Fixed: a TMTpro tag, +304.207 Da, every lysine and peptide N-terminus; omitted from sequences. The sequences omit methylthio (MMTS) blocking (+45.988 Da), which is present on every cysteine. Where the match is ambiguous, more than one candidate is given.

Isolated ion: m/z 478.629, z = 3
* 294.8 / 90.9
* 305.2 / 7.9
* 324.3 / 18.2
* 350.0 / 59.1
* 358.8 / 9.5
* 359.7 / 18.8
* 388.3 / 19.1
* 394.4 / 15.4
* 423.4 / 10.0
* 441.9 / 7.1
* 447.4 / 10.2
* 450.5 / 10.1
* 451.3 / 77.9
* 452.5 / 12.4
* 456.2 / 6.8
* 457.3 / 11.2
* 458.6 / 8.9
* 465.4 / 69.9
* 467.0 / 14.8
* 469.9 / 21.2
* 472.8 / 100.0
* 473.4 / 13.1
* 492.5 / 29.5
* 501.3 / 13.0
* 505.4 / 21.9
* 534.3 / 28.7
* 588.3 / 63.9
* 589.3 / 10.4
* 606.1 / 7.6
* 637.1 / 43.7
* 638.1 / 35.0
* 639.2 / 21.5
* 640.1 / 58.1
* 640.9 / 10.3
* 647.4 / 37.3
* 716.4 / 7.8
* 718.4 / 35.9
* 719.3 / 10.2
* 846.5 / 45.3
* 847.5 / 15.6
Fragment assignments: y1+ (451.3), y2+ (588.3), y2++ (294.8), y3+ (716.4), y3++ (358.8), y4++ (394.4), b2+ (534.3), b3+ (647.4), b3++ (324.3), b4+ (718.4), b4++ (359.7), b5+ (846.5), b6++ (492.5), y5-H2O++ (441.9), parent-H2O+++ (472.8), y1+ iso1 (452.5), y2+ iso1 (589.3), b4+ iso1 (719.3), b5+ iso1 (847.5)
Potential peptides:
1. TQLAQHK (99%)
Formula: C51[13C]14H110N14[15N]4O17
Intensity explained: 57%
From protein: Dystonin (DST, Q03001)
Species: Homo sapiens
Neutral mass: 1432.865 Da
Order taken from the database: T1-Q2

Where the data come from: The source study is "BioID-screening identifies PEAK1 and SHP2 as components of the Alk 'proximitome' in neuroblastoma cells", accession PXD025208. Species: Homo sapiens. The sample: strain: neuroblastoma cell line expressing inducible ALK-BirA*; material: cells; extract: streptavidin pull-down of biotinylated proteins. Proteolytic enzyme: trypsin. MS2 spectra: CID, acquired on Orbitrap Fusion Lumos. Expect fragment mass errors of up to 0.5 m/z.